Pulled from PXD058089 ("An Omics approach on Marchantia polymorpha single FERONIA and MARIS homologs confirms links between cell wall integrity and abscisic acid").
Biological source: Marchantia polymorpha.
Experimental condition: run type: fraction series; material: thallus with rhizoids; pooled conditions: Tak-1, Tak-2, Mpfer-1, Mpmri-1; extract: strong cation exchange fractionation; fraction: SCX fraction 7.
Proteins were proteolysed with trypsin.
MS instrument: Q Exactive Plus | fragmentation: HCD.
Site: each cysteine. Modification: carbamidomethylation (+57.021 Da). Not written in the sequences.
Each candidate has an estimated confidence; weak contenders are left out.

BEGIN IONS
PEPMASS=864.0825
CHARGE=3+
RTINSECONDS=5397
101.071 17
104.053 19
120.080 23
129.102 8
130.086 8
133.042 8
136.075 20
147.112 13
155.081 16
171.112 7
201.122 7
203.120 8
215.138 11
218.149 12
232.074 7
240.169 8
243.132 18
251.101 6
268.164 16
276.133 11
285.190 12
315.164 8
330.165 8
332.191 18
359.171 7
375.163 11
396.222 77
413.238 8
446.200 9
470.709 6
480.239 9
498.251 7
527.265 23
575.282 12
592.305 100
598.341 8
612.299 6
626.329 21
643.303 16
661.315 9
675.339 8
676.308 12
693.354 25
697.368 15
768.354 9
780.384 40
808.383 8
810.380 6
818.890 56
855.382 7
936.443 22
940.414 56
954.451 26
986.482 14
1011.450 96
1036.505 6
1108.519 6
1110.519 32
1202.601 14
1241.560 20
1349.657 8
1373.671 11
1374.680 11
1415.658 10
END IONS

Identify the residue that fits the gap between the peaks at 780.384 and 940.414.
It works out to 160.030, which fits cysteine (C) with carbamidomethylation (residue mass 160.031).

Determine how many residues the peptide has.
Its length is 23 residues.

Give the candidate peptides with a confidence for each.
1. LESYFQSVPGLQMVACSTPYNAK, 99%

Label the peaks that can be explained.
101.071 is immonium Q | 104.053 is immonium M | 120.080 is immonium F | 129.102 is y(1)-18 | 130.086 is y(1)-17 | 133.042 is immonium C(cam) | 136.075 is immonium Y | 147.112 is y(1) | 155.081 is internal PG | 171.112 is internal GL | 201.122 is y(2)-17 | 215.138 is a(2) | 218.149 is y(2) | 232.074 is internal AC | 243.132 is b(2) | 251.101 is internal SY | 268.164 is internal PGL | 276.133 is internal FQ | 315.164 is y(3)-17 | 330.165 is b(3) | 332.191 is y(3) | 359.171 is internal QMV | 375.163 is internal PYN | 396.222 is internal PGLQ | 446.200 is internal PYNA | 470.709 is y(8)(2+) | 527.265 is internal PGLQM | 575.282 is y(5)-17 | 592.305 is y(5) | 626.329 is internal PGLQMV | 675.339 is y(6)-18 | 676.308 is y(12)-18(2+) | 693.354 is y(6) | 768.354 is b(6) | 780.384 is y(7) | 810.380 is y(15)-17(2+) | 818.890 is y(15)(2+) | 855.382 is b(7) | 936.443 is b(8)-18 | 940.414 is y(8) | 954.451 is b(8) | 1011.450 is y(9) | 1108.519 is b(10) | 1110.519 is y(10) | 1241.560 is y(11) | 1349.657 is b(12)

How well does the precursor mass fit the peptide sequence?
With a calculated m/z of 864.0821, the error comes to +0.5 ppm.

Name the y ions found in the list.
y1, y2, y3, y5, y6, y7, y8, y9, y10, y11 and y15.

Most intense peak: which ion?
m/z 592.305 is identified as y(5), representing the last 5 residues (PYNAK), charge 1+.

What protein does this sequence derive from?
pyruvate dehydrogenase (acetyl-transferring) (AXG93_1112s1030, A0A176WAH0), residues 223 to 245.